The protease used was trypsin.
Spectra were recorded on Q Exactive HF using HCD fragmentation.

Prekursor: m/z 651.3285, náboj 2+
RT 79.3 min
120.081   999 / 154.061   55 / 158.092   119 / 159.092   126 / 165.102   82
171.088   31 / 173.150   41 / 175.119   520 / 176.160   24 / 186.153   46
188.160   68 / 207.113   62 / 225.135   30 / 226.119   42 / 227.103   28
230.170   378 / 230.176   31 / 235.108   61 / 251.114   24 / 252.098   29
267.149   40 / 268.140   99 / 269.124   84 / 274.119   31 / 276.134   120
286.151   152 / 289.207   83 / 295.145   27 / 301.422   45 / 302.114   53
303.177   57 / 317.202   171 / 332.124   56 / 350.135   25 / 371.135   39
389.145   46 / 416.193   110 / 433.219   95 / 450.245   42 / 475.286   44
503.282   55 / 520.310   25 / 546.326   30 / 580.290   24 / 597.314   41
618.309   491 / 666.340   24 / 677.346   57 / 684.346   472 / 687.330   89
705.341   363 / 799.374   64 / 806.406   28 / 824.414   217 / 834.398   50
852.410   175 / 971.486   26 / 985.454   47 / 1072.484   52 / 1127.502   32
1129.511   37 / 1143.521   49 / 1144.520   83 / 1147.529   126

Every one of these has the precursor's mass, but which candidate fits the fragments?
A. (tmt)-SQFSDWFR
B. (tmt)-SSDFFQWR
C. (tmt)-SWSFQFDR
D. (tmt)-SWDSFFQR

It is D, (tmt)-SWDSFFQR. Tally of matched b and y ions: 3 for A, 4 for B, 5 for C and 12 for D.

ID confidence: 99%
Peak annotations:
120.081: Imm-F
158.092: y1-NH3
159.092: Imm-W
175.119: y1
207.113: int(SF-CO)
230.170: cleaved tag
235.108: int(SF)
267.149: int(FF-CO)
274.119: int(WD-CO)
276.134: int(FQ)
286.151: y2-NH3
289.207: a1
295.145: int(FF)
302.114: int(WD)
303.177: y2
317.202: b1
332.124: int(DSF-H2O)
350.135: int(DSF)
371.135: int(WDS-H2O)
389.145: int(WDS)
433.219: y3-NH3
450.245: y3
475.286: a2
503.282: b2
580.290: y4-NH3
597.314: y4
618.309: b3
666.340: y5-H2O
677.346: a4
684.346: y5
687.330: b4-H2O
705.341: b4
799.374: y6
824.414: a5
834.398: b5-H2O
852.410: b5
985.454: y7